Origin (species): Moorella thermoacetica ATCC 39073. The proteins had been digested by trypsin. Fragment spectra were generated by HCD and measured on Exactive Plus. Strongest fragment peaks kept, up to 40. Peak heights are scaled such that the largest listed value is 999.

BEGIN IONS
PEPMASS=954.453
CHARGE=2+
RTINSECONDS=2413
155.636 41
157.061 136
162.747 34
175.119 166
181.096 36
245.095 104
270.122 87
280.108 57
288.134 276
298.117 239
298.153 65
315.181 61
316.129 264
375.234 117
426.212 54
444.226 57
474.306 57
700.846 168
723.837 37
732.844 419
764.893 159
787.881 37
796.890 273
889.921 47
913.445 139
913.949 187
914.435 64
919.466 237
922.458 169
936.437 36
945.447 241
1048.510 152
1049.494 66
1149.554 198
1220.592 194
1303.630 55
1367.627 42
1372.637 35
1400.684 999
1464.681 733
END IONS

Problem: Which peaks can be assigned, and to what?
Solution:
ion	m/z
y1	175.119
y3	375.234
y4	474.306
y8	919.466
y9	1048.510
y10	1149.554
y11	1220.592
y12	1367.627
y13	1464.681
y13++	732.844
y14++	796.890
b2	316.129
b3	444.226
y12-CH4SO	1303.630
y13-CH4SO	1400.684
y13-CH4SO++	700.846
y13-H2O++	723.837
y14-CH4SO++	764.893
y14-H2O++	787.881
b2-H2O	298.117
b3-H2O	426.212
a2	288.134
prec-CH4SO++	922.458
prec-H2O++	945.447
int(PM[+15.9949])	245.095
int(WK)	315.181

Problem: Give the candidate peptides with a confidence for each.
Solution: EWKPM[+15.9949]ATEGEC[+57.0215]VVTVR
How sure: 99%

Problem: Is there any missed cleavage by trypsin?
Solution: Zero missed sites.

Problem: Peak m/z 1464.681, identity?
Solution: m/z 1464.681 corresponds to y13, i.e. the last 13 residues (PMATEGECVVTVR), charge 1+.

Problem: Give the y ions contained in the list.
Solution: y1, y3, y4, y8, y9, y10, y11, y12, y13 and y14.